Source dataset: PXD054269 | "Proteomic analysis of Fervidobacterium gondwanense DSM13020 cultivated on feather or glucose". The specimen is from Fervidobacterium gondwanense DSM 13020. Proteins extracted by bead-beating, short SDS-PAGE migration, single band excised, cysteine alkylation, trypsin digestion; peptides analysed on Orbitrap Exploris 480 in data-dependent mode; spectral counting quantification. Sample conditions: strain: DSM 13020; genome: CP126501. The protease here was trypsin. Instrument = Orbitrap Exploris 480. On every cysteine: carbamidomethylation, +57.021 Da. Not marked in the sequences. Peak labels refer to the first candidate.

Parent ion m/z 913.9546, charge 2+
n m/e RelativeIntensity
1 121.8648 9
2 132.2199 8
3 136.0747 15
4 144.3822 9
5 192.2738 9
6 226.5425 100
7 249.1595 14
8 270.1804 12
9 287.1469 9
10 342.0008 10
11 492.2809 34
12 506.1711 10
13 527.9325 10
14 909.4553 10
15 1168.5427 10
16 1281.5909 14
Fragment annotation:
ion	m/z
y4	492.2809
y8	909.4553
y11	1281.5909
b3	270.1804
imm. Y	136.0747
Leading candidate: VGIYINEEGNM(ox)VPFTK
Confidence: 0.90
Elemental formula: C82H127N19O26S
Monoisotopic mass: 1825.8920 Da
Taxon: Fervidobacterium gondwanense
Neutral mass: 1825.895 Da